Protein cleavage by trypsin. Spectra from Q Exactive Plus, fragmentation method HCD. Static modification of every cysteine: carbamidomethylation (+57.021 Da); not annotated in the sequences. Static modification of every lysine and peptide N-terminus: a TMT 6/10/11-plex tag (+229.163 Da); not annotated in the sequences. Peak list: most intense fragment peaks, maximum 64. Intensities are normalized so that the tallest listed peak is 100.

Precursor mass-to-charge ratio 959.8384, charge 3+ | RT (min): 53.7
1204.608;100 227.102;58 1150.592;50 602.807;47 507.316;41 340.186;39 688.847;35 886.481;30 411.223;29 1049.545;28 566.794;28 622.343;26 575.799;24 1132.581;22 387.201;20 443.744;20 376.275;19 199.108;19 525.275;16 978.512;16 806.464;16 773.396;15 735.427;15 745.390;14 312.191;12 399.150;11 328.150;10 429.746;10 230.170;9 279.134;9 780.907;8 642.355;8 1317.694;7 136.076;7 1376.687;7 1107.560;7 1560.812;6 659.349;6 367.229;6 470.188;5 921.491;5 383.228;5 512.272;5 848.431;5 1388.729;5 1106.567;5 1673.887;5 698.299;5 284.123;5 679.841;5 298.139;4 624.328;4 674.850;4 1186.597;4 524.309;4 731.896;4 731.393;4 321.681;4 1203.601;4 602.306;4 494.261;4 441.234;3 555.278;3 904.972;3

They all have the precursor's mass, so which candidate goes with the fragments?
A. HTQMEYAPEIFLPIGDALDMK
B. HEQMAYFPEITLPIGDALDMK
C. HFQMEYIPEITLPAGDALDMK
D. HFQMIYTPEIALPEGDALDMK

D - HFQMIYTPEIALPEGDALDMK.

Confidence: firm
Matched peaks: 136.076 -> Imm-Y | 199.108 -> TP internal | 227.102 -> PE internal | 230.170 -> whole tag | 284.123 -> PEG internal | 321.681 -> b3 2+ | 328.150 -> TPE internal | 340.186 -> PEI internal | 367.229 -> b1 | 376.275 -> y1 | 387.201 -> b4 2+ | 399.150 -> PEGD internal | 411.223 -> PEIA internal | 441.234 -> TPEI internal | 443.744 -> b5 2+ | 470.188 -> PEGDA internal | 507.316 -> y2 | 524.309 -> PEIAL internal | 525.275 -> b6 2+ | 566.794 -> b7-H2O 2+ | 575.799 -> b7 2+ | 602.807 -> y9 2+ | 622.343 -> y3 | 624.328 -> b8 2+ | 642.355 -> b3 | 659.349 -> y10 2+ | 679.841 -> b9-H2O 2+ | 688.847 -> b9 2+ | 735.427 -> y4 | 745.390 -> b10 2+ | 773.396 -> b4 | 780.907 -> b11 2+ | 806.464 -> y5 | 886.481 -> b5 | 921.491 -> y6 | 978.512 -> y7 | 1049.545 -> b6 | 1107.560 -> y8 | 1132.581 -> b7-H2O | 1150.592 -> b7 | 1186.597 -> y9-H2O | 1204.608 -> y9 | 1317.694 -> y10 | 1376.687 -> b9 | 1388.729 -> y11 | 1560.812 -> b11 | 1673.887 -> b12